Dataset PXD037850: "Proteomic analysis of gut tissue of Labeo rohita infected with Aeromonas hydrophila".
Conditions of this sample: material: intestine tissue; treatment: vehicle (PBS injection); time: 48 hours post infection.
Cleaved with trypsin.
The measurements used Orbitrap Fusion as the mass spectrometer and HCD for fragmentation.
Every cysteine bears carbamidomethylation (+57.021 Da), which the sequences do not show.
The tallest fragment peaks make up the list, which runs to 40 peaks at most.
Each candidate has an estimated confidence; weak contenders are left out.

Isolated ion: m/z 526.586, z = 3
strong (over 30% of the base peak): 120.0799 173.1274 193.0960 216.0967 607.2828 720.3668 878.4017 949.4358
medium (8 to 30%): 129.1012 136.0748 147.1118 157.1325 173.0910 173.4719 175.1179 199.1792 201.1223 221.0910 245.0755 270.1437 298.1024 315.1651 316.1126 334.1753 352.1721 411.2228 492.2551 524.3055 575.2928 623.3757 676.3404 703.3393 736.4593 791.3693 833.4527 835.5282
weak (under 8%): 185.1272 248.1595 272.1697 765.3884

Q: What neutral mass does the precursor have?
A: 1576.736 Da = 3 × (m/z − 1.00728).

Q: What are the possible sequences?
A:
1. SLEDAIASDTSGHFK: 0.99

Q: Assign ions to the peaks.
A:
mz,ion
147.11,y1
575.29,y5
676.34,y6
791.37,y7
878.40,y8
949.44,y9
201.12,b2
129.10,y1-18
173.13,a2
298.10,internal EDA-18
316.11,internal EDA
120.08,Imm-F
Another precursor seems to contribute: TNVLVLYTK, charge 2, m/z 525.81; its peaks: b2 216.10, y2 248.16, b3 315.17, y3 411.22, y4 524.31, y5 623.38, y6 736.46, y7 835.53